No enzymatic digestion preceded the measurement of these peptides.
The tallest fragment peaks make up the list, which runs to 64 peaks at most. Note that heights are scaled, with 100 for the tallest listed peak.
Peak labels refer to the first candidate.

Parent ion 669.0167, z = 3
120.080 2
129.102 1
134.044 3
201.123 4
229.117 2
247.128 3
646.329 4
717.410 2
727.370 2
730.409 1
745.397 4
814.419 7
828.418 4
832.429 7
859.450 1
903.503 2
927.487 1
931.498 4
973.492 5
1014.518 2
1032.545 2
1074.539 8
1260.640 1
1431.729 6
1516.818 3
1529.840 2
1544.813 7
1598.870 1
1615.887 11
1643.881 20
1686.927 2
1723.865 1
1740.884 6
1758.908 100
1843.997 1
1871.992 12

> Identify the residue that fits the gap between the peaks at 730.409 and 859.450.
Difference 129.041, in line with glutamate (E) (residue mass 129.043).

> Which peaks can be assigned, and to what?
immonium F (120.08), y1 (134.04), int VT (201.12), y2-H2O (229.12), y2 (247.13), b5 (646.33), y6 (730.41), b6 (745.40), b7-H2O (814.42), b7 (832.43), y7 (859.45), a8 (903.50), b16-H2O^2 (927.49), b8 (931.50), y8 (973.49), b9 (1032.55), y9 (1074.54), y11 (1260.64), b12 (1431.73), a13 (1516.82), b13 (1544.81), a14 (1615.89), b14 (1643.88), b15-H2O (1740.88), b15 (1758.91), a16 (1844.00), b16 (1871.99)

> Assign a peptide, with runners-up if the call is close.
{"NDRIFVSVTNERLVDLD": "99%"}

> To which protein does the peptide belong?
TNF superfamily member 10 (TNFSF10, A0ABI0P795), residues 319 to 335 (other genes whose proteins hold it: 1).

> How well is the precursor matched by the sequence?
Error in ppm: +0.3 (calculated m/z 669.0165).